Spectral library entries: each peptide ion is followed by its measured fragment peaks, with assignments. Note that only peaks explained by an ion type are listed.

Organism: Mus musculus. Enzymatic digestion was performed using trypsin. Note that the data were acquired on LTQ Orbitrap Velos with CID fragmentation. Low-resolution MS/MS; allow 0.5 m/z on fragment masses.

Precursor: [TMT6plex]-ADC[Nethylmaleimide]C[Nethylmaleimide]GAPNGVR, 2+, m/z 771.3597
416.30 [530] b2
644.32 [96] b3
670.44 [109] y7
762.65 [509] precursor-H2O++
872.33 [148] b4
873.17 [102] b4 13C
898.46 [112] y8
929.36 [256] b5
972.43 [199] a6
1000.34 [878] b6
1001.32 [149] b6 13C
1126.39 [999] y9
1127.44 [150] y9 13C
1211.43 [120] b8
1241.46 [258] y10
1268.43 [178] b9
1367.62 [216] b10
Probability: 0.99

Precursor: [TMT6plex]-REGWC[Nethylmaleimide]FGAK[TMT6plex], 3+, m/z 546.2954
376.23 [421] y1
377.24 [68] y1 13C
447.28 [231] y2
448.29 [93] y2 13C
493.69 [999] b5++
504.29 [800] y3
505.29 [243] y3 13C
540.62 [117] precursor-H2O+++
567.53 [128] b6++
631.43 [171] b8++
651.42 [424] y4
652.42 [236] y4 13C
Probability: 0.95